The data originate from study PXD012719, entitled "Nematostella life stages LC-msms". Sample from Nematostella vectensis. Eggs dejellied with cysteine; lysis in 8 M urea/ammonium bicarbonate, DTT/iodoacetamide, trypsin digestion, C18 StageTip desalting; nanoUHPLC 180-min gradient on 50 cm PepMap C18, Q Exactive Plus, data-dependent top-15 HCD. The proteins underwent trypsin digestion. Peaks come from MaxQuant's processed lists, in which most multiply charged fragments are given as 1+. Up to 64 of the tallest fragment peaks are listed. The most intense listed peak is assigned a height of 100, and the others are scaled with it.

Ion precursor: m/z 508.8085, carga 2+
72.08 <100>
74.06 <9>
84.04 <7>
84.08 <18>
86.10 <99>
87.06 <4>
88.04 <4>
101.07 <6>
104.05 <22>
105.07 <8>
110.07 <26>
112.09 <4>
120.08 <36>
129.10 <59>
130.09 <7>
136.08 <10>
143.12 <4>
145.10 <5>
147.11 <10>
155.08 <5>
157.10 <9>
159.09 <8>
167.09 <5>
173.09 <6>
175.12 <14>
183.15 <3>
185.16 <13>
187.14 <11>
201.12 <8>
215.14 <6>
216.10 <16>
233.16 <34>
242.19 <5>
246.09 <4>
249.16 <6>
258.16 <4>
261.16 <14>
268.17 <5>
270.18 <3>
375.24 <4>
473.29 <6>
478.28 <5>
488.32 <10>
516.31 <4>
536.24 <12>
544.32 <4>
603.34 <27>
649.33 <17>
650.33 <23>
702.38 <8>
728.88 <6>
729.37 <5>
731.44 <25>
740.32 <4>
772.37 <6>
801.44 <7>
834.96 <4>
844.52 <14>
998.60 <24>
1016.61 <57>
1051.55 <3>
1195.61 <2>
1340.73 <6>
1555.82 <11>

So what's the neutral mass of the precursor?
Result 1015.602 Da; calc: (m/z − 1.00728) × 2.

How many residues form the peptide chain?
9 residues.

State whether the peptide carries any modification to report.
No, there is none to report.

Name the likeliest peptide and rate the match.
ATLKDISLR [high, 99%]

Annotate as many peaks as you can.
imm(T) at 74.06, imm(K-NH3) at 84.08, imm(L/I) at 86.10, imm(D) at 88.04, imm(R-NH3) at 112.09, a2 at 145.10, b2-H2O at 155.08, b2 at 173.09, y1 at 175.12, b3-H2O at 268.17, y3 at 375.24, y8²⁺ at 473.29, y4 at 488.32, y5 at 603.34, y6 at 731.44, y7 at 844.52, precursor at 1016.61

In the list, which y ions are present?
y1, y3, y4, y5, y6, y7 and y8.

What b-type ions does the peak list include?
b2.